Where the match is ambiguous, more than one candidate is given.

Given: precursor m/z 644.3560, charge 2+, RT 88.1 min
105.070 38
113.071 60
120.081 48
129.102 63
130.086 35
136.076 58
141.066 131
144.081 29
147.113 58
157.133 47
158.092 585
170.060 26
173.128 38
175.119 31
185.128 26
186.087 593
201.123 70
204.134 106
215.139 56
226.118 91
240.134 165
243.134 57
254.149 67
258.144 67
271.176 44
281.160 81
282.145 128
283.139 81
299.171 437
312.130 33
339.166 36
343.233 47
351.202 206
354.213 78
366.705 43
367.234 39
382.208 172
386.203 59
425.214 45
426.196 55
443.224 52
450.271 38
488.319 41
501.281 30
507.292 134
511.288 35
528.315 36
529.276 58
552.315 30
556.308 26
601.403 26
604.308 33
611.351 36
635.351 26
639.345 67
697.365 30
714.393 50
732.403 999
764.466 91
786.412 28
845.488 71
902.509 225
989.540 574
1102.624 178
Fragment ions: y7 732.403, b2 186.087, a2 158.092, y10 989.540, b3 299.171, y9 902.509, y3 351.202, y11 1102.624, int. PQGV 382.208, int. LSG-H2O 240.134, y5 507.292, b3-NH3 282.145, y2 204.134, int. PQ 226.118, b3-H2O 281.160, int. PQG 283.139, y8 845.488, int. LS 201.123, int. LSG 258.144, y1-H2O 129.102, b4 386.203, y1 147.113, int. PQGVF 529.276, b5-NH3 426.196, b5 443.224, Imm-F 120.081, int. AL-CO 157.133, b5-H2O 425.214, a3 271.176, y7^2 366.705, y4 450.271, int. LS-CO 173.128, a6 528.315, y1-NH3 130.086, int. AL 185.128, y6 635.351, b6 556.308
Assignment: NALSGLPQGVFGK [high, 99%]
Elemental formula: C58H94N16O17
Precursor mass error: -0.7 ppm
Intensity explained: 82%
Cleavages seen: 11 of 12
Protein: Carboxypeptidase N subunit 2 (CPN2, P22792)
Position in protein: 203-215
Taxon: Homo sapiens
Measured neutral mass: 1286.697 Da
Stretches of unproven order: N1-A2

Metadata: Sample from Homo sapiens. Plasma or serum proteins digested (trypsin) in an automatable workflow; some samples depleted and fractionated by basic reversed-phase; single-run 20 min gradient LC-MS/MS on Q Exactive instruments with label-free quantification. Recorded for this sample: extract: depleted plasma, basic reversed-phase peptide fraction; fraction: 5. The experiment used HCD for fragmentation.